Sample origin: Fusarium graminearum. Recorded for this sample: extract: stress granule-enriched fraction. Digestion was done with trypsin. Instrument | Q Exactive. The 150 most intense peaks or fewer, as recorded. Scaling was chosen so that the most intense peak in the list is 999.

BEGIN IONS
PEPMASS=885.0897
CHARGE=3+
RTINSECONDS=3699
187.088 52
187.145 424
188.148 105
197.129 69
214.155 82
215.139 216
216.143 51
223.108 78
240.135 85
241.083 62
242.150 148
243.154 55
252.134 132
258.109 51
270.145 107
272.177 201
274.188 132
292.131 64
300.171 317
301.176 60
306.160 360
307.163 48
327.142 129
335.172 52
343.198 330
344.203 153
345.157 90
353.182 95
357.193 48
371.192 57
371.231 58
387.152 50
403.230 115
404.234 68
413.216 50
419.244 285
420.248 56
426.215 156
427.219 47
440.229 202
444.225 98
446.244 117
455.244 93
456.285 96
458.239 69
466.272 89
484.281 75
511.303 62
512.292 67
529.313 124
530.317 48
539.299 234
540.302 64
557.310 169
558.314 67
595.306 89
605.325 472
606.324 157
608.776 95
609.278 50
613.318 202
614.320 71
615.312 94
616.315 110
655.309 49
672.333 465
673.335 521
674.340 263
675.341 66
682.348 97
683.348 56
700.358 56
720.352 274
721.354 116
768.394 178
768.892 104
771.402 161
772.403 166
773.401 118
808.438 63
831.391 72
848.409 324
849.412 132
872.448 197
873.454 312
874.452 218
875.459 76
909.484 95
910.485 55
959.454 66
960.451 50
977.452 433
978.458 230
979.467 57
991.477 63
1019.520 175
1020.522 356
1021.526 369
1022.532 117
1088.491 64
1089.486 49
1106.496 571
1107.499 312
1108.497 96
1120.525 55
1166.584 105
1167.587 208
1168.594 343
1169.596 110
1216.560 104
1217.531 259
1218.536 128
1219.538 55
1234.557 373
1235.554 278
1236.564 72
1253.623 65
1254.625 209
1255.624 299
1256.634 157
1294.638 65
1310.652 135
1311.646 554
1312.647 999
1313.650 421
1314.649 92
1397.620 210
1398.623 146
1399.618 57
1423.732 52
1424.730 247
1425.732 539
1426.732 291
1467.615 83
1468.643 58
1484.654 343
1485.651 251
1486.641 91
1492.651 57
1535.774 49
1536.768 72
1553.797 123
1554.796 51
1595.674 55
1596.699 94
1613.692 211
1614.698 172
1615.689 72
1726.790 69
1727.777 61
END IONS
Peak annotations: 306.160 [y2 +MR], 419.244 [y3 +I], 605.325 [y4 +W], 720.352 [y5 +D], 848.409 [y6 +Q], 977.452 [y7 +E], 1106.496 [y8 +E], 1234.557 [y9 +Q], 1397.620 [y10 +Y], 1484.654 [y11 +S], 1613.692 [y12 +E], 1726.790 [y13 +L], 300.171 [b2 +IW], 357.193 [b3 +G], 458.239 [b4 +T], 557.310 [b5 +V], 831.391 [y6-17], 1088.491 [y8-18], 1217.531 [y9-17], 608.776 [y9-18^2+], 1467.615 [y11-17], 1595.674 [y12-18], 440.229 [b4-18], 539.299 [b5-18], 808.438 [b8-18], 909.484 [b9-18], 272.177 [a2], 529.313 [a5], 252.134 [PAT-18 internal], 270.145 [PAT internal], 345.157 [WGT internal], 371.192 [PATT internal], 387.152 [QEE internal], 444.225 [WGTV internal], 484.281 [PATTL internal], 613.318 [PATTLE internal], 301.176 [b2 iso1], 307.163 [y2 iso1], 420.248 [y3 iso1], 530.317 [a5 iso1], 540.302 [b5-18 iso1], 558.314 [b5 iso1], 606.324 [y4 iso1], 609.278 [y9-18^2+ iso1], 614.320 [PATTLE internal iso1], 721.354 [y5 iso1], 849.412 [y6 iso1], 910.485 [b9-18 iso1], 978.458 [y7 iso1], 979.467 [y7 iso2], 1089.486 [y8-18 iso1], 1107.499 [y8 iso1], 1108.497 [y8 iso2], 1218.536 [y9-17 iso1], 1219.538 [y9-17 iso2], 1235.554 [y9 iso1], 1236.564 [y9 iso2], 1398.623 [y10 iso1], 1399.618 [y10 iso2], 1485.651 [y11 iso1], 1614.698 [y12 iso1], 1615.689 [y12 iso2]
Shortlist:
#1 IWGTVPATTLESYQEEQDWIMR | almost certain, 99%
PTMs: none
Molecular formula: C119H177N29O38S
Calculated mass: 2652.2530 Da
Share of listed intensity explained: 42%
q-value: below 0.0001
Protein match: Tim44-like domain-containing protein (FUG_LOCUS251709, A0A2H3H7L6)
Protein positions: 273-294
Taxon: Gibberella zeae
Observed mass: 2652.247 Da
Order not shown by the fragments: I1-W2, P6-T9, M21-R22